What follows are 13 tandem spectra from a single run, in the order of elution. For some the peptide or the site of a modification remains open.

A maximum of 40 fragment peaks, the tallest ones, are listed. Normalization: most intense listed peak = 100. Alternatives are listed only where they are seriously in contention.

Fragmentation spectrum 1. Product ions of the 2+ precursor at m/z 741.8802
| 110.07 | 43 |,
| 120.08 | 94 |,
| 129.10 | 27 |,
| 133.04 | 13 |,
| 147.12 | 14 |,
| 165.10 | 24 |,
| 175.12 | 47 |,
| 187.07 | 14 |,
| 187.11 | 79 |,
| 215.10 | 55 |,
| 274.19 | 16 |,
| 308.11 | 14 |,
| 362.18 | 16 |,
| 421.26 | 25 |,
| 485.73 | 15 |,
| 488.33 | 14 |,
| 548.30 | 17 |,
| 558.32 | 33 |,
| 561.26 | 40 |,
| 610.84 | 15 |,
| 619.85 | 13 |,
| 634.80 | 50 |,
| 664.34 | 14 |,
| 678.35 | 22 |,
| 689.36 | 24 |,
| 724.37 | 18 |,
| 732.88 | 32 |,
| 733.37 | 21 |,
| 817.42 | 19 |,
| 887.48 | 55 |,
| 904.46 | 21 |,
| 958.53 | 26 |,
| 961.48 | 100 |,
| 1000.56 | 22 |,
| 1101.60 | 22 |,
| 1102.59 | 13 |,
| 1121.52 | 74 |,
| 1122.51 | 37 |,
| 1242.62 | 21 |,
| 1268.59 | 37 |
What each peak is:
* 110.07 = imm. H
* 120.08 = imm. F
* 175.12 = y1
* 733.37 = precursor-NH3^2
* 887.48 = y7
* 1000.56 = y8
* 1101.60 = y9
Best candidate: EDHTIFHDISLR - low, 55%; else none of these - low, 45%

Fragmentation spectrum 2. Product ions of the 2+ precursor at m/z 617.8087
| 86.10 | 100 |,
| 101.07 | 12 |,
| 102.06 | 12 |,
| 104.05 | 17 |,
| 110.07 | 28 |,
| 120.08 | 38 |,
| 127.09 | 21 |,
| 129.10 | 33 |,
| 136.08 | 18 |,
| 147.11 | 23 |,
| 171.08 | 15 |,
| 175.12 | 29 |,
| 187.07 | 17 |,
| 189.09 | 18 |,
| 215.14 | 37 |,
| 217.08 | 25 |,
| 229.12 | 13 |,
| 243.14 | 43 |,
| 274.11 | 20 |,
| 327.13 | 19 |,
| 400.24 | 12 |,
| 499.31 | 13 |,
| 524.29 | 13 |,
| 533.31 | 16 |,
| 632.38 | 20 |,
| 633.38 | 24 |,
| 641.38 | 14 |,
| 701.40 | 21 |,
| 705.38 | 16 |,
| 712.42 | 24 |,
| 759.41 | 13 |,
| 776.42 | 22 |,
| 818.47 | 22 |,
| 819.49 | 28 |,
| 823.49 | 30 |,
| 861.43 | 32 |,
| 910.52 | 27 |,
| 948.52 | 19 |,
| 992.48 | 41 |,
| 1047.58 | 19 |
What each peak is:
* 86.10 = imm. L/I
* 102.06 = imm. E
* 104.05 = imm. M
* 175.12 = y1
* 215.14 = a2
* 243.14 = b2
* 701.40 = y6
* 861.43 = y7
* 992.48 = y8
Best candidate: LEMC(cam)NDLLAR - medium, 80%; else none of these - very low, 20%

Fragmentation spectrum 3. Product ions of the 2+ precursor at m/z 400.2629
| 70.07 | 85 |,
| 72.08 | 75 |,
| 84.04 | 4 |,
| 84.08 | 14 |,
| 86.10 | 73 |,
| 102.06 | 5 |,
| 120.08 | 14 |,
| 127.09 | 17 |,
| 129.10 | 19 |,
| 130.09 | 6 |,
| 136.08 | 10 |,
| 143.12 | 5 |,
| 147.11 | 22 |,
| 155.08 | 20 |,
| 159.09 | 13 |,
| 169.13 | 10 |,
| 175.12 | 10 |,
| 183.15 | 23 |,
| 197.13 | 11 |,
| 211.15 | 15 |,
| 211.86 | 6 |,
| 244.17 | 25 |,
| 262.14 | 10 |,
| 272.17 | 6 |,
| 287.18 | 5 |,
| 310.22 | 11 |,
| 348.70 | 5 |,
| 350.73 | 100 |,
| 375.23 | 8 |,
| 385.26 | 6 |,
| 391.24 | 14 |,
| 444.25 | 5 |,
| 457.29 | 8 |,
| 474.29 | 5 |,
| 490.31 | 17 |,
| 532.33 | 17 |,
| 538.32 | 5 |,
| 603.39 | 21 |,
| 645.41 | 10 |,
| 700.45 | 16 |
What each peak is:
* 70.07 = imm. P
* 72.08 = imm. V
* 84.08 = imm. K-NH3
* 86.10 = imm. L/I
* 120.08 = imm. F
* 129.10 = y1-H2O
* 130.09 = y1-NH3
* 147.11 = y1
* 169.13 = a2
* 183.15 = PL-CO internal
* 197.13 = b2
* 211.15 = PL internal
* 244.17 = y2
* 310.22 = b3
* 350.73 = y6^2
* 391.24 = y3
* 490.31 = y4
* 603.39 = y5
* 700.45 = y6
Best candidate: VPLVFPK - high, 99%
Mods: none; Monoisotopic mass: 798.5004 Da

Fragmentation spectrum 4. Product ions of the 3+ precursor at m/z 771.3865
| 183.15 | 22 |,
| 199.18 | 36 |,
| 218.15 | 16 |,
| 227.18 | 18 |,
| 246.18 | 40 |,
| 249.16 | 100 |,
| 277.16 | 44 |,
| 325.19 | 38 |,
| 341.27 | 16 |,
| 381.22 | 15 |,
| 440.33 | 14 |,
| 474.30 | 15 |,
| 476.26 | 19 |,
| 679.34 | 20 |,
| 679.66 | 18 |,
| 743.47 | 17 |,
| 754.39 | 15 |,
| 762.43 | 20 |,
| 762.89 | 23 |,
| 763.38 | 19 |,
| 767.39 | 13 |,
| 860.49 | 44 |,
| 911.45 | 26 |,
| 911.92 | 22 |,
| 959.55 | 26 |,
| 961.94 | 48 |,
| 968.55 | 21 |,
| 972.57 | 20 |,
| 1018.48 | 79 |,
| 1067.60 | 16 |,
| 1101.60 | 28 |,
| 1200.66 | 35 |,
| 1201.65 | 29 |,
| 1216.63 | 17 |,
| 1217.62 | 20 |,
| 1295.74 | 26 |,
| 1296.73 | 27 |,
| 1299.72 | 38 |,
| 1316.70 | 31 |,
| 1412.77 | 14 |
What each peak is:
* 218.15 = y2
* 249.16 = a2
* 277.16 = b2
* 381.22 = y3
* 961.94 = y16^2
* 1018.48 = y17^2
Best candidate: YILTC(cam)EHDVLRDDGIMYAK - low, 60%; else none of these - low, 40%

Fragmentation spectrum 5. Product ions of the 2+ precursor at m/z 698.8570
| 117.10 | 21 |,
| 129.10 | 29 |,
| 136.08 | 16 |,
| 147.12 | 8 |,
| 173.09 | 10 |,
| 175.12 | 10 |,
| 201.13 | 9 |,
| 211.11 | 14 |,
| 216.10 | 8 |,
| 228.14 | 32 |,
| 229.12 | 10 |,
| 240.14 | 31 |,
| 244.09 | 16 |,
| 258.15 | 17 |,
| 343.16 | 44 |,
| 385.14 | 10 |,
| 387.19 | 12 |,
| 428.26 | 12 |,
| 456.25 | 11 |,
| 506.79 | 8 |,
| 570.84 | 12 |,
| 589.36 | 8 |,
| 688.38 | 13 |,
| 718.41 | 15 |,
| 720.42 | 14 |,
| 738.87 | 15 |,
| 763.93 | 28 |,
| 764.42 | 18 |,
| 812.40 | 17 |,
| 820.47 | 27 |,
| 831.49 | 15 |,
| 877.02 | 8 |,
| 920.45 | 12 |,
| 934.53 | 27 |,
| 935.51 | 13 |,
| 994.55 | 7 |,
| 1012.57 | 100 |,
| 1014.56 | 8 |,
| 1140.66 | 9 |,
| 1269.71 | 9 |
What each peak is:
* 129.10 = y1-H2O
* 136.08 = imm. Y
* 147.12 = y1
* 173.09 = a2
* 385.14 = b4-H2O
* 589.36 = y5
* 718.41 = y6
* 831.49 = y7
* 994.55 = y8
Best candidate: EASDYLELDTIK - fairly high, 90%
Mods: none; Monoisotopic mass: 1395.6769 Da

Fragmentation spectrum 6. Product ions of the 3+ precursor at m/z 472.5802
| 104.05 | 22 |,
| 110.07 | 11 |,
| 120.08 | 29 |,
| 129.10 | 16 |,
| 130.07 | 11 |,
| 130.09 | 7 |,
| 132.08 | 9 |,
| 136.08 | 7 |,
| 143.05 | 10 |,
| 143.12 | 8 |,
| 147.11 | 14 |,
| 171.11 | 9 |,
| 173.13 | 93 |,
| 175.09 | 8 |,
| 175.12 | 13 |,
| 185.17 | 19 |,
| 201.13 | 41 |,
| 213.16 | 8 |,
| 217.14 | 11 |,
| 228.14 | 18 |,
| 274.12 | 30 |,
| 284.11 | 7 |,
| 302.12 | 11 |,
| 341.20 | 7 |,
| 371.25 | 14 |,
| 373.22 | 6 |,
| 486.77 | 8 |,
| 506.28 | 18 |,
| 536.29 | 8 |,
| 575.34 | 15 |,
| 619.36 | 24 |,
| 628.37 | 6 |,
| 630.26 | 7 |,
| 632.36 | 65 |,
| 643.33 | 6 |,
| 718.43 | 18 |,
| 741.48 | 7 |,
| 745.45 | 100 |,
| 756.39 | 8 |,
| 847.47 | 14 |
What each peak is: none
Best candidate: not identified

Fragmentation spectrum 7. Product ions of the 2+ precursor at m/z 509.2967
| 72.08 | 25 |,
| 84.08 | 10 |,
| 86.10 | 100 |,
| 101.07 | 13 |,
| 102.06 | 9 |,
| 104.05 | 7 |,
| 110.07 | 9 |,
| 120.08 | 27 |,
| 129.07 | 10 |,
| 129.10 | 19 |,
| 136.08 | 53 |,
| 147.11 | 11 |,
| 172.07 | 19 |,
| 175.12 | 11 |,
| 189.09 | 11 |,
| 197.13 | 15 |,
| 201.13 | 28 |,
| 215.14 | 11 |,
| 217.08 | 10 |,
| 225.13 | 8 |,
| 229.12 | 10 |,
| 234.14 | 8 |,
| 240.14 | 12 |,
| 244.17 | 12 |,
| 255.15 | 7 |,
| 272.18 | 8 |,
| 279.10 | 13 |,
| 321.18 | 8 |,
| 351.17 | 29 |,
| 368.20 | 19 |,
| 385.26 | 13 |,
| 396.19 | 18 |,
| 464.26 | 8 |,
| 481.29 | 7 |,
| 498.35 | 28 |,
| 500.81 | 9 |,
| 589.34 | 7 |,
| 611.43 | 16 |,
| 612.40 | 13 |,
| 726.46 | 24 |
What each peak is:
* 86.10 = imm. L/I
* 101.07 = a2
* 129.07 = b2
* 136.08 = imm. Y
* 175.12 = y1
* 201.13 = DI-CO internal
* 229.12 = DI internal
* 255.15 = y2-NH3
* 272.18 = y2
* 279.10 = YD internal
* 385.26 = y3
* 498.35 = y4
* 611.43 = y5
* 726.46 = y6
Best candidate: GAYDIILPR - high, 99%
Mods: none; Monoisotopic mass: 1016.5655 Da

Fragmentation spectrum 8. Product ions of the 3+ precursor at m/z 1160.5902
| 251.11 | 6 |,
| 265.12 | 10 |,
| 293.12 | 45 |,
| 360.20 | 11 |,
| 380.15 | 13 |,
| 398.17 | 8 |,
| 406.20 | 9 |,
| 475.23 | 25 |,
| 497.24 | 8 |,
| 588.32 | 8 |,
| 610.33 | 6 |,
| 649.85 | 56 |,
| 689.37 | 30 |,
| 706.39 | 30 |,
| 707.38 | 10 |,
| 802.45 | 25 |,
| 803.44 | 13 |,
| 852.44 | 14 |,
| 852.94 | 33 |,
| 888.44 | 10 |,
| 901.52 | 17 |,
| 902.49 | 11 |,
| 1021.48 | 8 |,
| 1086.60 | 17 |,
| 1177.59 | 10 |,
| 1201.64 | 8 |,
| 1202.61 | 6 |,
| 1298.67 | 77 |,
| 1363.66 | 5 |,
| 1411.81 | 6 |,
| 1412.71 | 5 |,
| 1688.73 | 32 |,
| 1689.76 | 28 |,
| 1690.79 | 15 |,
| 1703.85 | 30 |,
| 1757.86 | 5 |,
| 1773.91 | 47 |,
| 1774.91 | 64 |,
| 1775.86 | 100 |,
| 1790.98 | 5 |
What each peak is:
* 360.20 = y3
* 475.23 = y4
* 888.44 = y16^2
* 1021.48 = y9
* 1177.59 = y11
* 1363.66 = y12
* 1412.71 = b14-NH3
* 1757.86 = y16-H2O
* 1774.91 = b17-NH3
* 1775.86 = y16
Best candidate: QSGGKVADYIPQ(deam)LAKFSPDLWGVSVC(cam)TVDGQR - low, 45%; else QSGGKVADYIPQLAKFSPDLWGVSVC(cam)TVDGQR selected as M+1 - very low, 15%; else none of these - low, 40%
The extra dalton could be deamidation or an isotope peak.

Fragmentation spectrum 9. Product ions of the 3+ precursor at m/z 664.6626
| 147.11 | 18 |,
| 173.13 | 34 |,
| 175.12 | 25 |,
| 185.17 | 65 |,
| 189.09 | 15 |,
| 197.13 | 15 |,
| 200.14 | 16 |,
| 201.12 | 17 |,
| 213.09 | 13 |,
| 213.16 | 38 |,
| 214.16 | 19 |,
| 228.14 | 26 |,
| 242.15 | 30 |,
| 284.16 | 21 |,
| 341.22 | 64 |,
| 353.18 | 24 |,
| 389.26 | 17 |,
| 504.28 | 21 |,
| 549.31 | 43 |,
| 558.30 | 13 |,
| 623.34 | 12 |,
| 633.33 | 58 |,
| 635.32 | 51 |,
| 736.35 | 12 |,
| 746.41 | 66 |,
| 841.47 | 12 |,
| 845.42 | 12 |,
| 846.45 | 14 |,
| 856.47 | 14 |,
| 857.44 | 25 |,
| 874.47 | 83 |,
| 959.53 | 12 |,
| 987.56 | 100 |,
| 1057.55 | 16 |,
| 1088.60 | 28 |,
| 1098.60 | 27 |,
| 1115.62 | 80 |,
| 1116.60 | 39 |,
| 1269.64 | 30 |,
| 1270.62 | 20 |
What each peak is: none
Best candidate: unidentified

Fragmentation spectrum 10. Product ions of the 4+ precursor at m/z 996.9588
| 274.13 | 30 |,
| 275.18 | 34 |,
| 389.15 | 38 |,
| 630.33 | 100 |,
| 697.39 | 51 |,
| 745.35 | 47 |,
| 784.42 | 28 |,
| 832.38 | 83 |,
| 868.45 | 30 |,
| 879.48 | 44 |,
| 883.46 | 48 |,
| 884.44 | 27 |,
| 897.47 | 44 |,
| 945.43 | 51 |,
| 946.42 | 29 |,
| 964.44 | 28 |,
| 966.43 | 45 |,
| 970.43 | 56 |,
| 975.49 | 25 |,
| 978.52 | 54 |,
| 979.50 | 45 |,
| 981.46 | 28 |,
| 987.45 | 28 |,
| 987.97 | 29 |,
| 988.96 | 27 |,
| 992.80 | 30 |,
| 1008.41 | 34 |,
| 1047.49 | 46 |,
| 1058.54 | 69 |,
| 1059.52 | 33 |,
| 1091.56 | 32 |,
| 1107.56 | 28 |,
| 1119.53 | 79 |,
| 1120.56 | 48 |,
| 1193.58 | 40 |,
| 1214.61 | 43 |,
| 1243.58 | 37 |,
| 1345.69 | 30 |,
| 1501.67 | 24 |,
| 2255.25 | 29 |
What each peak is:
* 274.13 = b3
* 389.15 = b4
* 945.43 = y8
* 992.80 = y28^3
* 1058.54 = y9
* 1119.53 = y21^2
* 1214.61 = y11
Best candidate: MAADSGSC(cam)DISSNSDTFGSPIHC(cam)ISTAGVLLSSHMDQK selected as M+1 - low, 60%; else none of these - low, 40%

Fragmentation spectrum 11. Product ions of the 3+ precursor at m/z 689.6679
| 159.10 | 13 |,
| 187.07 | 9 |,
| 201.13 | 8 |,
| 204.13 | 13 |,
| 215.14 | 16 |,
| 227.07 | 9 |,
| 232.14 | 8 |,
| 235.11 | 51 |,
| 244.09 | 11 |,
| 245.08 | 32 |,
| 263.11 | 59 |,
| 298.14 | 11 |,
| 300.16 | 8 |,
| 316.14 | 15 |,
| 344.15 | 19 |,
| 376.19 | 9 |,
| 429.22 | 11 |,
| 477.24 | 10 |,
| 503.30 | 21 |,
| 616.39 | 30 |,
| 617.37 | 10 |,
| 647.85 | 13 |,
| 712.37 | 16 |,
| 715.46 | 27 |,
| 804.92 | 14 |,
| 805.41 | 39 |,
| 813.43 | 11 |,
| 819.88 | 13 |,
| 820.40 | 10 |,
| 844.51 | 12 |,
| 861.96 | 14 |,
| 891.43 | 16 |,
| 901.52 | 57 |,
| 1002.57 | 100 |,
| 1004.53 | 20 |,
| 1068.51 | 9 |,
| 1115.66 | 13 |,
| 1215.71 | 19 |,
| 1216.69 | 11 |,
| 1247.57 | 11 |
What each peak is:
* 187.07 = b2
* 204.13 = y2
* 819.88 = y13^2
* 891.43 = y7
* 1247.57 = y10
Best candidate: ADLEDYLNELWEDKEGK - medium, 65%; else none of these - very low, 35%

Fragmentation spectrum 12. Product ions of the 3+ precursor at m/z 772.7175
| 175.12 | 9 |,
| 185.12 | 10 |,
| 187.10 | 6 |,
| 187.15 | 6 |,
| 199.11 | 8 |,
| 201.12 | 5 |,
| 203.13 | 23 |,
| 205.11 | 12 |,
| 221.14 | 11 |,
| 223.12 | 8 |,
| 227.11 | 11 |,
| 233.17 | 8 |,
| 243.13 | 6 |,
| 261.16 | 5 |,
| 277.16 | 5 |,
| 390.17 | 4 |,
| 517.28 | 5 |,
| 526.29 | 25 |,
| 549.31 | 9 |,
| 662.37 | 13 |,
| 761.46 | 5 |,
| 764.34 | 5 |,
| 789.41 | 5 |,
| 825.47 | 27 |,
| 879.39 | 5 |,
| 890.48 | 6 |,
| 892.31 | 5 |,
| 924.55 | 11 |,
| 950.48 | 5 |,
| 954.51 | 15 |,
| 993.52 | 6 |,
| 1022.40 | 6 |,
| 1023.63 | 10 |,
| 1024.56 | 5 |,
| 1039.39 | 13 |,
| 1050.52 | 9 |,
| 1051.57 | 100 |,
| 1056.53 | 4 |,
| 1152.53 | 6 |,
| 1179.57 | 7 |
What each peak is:
* 175.12 = y1
* 199.11 = PE-CO internal
* 227.11 = PE internal
* 233.17 = a2
* 243.13 = EL internal
* 261.16 = b2
* 390.17 = PEY internal
* 517.28 = y8-H2O^2
* 526.29 = y8^2
* 549.31 = y4
* 825.47 = y6
* 954.51 = y7
* 1039.39 = b8
* 1051.57 = y8
Best candidate: FIMDNC(cam)EELIPEYLNFIR - fairly high, 90%
Mods: carbamidomethylation on C6; Monoisotopic mass: 2315.0966 Da

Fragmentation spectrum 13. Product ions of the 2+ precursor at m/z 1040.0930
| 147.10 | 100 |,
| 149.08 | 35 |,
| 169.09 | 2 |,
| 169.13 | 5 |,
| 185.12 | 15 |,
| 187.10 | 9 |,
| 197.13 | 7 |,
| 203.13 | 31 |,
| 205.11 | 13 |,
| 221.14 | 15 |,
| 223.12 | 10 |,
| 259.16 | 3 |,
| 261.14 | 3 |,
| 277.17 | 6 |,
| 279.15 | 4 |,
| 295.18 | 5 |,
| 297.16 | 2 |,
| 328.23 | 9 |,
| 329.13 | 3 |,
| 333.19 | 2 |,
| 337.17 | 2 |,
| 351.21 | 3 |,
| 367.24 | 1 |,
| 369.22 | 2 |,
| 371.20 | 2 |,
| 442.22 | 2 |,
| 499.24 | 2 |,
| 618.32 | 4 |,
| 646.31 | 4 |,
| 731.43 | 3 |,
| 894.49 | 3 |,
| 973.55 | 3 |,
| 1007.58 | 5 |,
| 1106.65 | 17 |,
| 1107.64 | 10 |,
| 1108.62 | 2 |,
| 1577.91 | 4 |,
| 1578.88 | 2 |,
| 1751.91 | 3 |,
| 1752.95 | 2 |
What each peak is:
* 328.23 = y3
* 337.17 = b3
* 731.43 = b7
* 894.49 = b8
* 1007.58 = b9
* 1106.65 = b10
* 1751.91 = b16
Best candidate: HAQPALLYLVPAC(cam)IGFPVL - fairly high, 90%
Mods: carbamidomethylation on C13; Monoisotopic mass: 2078.1387 Da

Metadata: The sample derives from Homo sapiens. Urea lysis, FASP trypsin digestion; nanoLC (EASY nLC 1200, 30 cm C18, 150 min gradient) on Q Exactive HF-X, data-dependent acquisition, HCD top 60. The sample: strain: HK-2; material: cells. The protease here was trypsin. How were the ions fragmented? By HCD.